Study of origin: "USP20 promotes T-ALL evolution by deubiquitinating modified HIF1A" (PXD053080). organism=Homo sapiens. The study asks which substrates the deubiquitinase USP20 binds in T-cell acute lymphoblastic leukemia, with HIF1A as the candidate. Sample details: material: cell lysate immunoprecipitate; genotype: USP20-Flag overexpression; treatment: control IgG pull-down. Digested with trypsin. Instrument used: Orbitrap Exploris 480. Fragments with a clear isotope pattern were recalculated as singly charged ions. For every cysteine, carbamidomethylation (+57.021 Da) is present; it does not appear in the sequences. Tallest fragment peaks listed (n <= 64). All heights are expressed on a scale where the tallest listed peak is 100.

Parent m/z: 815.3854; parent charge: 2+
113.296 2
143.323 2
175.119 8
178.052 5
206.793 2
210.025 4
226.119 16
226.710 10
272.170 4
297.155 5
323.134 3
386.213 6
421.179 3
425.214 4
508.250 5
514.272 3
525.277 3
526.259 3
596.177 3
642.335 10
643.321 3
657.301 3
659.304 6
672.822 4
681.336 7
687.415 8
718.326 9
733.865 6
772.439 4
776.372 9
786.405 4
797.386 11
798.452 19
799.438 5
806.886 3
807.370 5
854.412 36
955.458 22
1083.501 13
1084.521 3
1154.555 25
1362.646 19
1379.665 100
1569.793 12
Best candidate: YSPQAQTPDQQPNR, 0.99
Monoisotopic mass: 1628.7543 Da
Precursor error: +1.2 ppm
Bonds covered: 8 of 13
Source protein: SLAIN motif-containing protein 1 (SLAIN1, Q8ND83)
Protein positions: 381-394
Protein's organism: Homo sapiens
Termini: one end was not made by the enzyme
Fragment annotation: 175.12 = y1, 386.21 = y3, 514.27 = y4, 642.34 = y5, 854.41 = y7, 955.46 = y8, 1154.56 = y10, 1379.67 = y12, 1362.65 = y12-NH3, 681.34 = y12-H2O^2, 657.30 = b6-H2O, 226.12 = internal-PQ, 297.16 = internal-PQA, 425.21 = internal-PQAQ, 526.26 = internal-PQAQT